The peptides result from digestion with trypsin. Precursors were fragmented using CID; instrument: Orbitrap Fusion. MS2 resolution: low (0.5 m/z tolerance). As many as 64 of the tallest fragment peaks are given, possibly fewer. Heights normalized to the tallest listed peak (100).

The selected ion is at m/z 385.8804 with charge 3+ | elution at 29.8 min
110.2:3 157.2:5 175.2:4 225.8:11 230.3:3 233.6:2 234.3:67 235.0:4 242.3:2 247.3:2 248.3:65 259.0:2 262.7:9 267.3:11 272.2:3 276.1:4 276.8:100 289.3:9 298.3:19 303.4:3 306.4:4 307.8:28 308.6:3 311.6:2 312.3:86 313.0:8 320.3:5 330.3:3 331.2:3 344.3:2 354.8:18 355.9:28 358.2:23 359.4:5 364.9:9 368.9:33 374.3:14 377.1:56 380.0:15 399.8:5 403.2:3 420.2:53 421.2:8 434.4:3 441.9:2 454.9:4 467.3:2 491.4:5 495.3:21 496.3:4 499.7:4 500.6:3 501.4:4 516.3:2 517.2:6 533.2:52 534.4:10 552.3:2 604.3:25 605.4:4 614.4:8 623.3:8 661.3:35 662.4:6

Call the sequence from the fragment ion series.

The uncharged mass of the precursor at m/z 385.8804 (3+) is 1154.619 Da.

With water plus a proton (19.018) as the starting point, the y ladder from the C-terminus reads:
y1 175.2: +156.2 = R
y2 289.3: +114.1 = N
y3 420.2: +130.9 = M
y4 533.2: +113.0 = L/I
y5 604.3: +71.1 = A
y6 661.3: +57.0 = G
Taking the last y ion from MH+ leaves 494.3 = a gap, perhaps H + Q, after taking off the terminal +229.16

The b series is read from the N-terminus and starts from a proton (1.007):
b1 358.2: +357.2 = Q with the terminal +229.16
b2 495.3: +137.1 = H
b3 552.3: +57.0 = G
b4 623.3: +71.0 = A

The spectrum is assigned to [+229.1629]-QHGAIMNR, calculated mass 1154.618 Da. These steps cannot tell L from I.

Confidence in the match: confident, 99%
Fragment annotation:
276.8: b3++
312.3: b4++
248.3: b2++
420.2: y3
533.2: y4
661.3: y6
368.9: b5++
604.3: y5
358.2: b1
495.3: b2
380.0: precursor-H2O+++
267.3: y4++
534.4: y4 13C
289.3: y2
421.2: y3 13C
623.3: b4
662.4: y6 13C
399.8: y7++
491.4: b7++
175.2: y1
496.3: b2 13C
331.2: y6++
110.2: Imm-H
330.3: a1
434.4: b6++
467.3: a2
552.3: b3